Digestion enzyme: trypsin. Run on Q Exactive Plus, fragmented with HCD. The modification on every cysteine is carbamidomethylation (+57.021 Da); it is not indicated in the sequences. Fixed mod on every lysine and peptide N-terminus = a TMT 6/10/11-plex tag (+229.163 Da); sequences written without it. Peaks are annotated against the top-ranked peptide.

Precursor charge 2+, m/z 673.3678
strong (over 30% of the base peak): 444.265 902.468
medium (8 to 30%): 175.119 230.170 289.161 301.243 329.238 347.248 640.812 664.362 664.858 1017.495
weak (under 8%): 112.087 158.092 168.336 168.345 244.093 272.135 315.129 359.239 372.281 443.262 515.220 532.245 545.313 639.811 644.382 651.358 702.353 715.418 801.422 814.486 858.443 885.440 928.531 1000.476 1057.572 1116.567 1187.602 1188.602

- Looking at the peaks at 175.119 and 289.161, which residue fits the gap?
  The gap equals 114.042 and corresponds to asparagine (N), which has a residue mass of 114.043.

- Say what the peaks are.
  y1 (175.12), y2 (289.16), y4 (532.25), y6 (702.35), y7 (801.42), y8 (902.47), y9 (1017.50), b1 (329.24), b2 (444.27), b3 (545.31), b4 (644.38), b5 (715.42), b6 (814.49), b7 (928.53), b8 (1057.57), y1-NH3 (158.09), y2-NH3 (272.14), y4-NH3 (515.22), y8-NH3 (885.44), y9-NH3 (1000.48), a1 (301.24), precursor-H2O^2 (664.36), precursor-NH3^2 (664.86), int. NE (244.09), imm R-NH3 (112.09), whole tag (230.17)

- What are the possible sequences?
  VN(deam)TVAVNENR [firm]

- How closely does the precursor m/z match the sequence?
  +0.8 ppm, based on a calculated m/z of 673.3673.

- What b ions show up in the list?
  b1, b2, b3, b4, b5, b6, b7 and b8.

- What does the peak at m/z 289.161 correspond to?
  The ion y2 gives the peak at m/z 289.161; it corresponds to the last 2 residues (NR), charge 1+.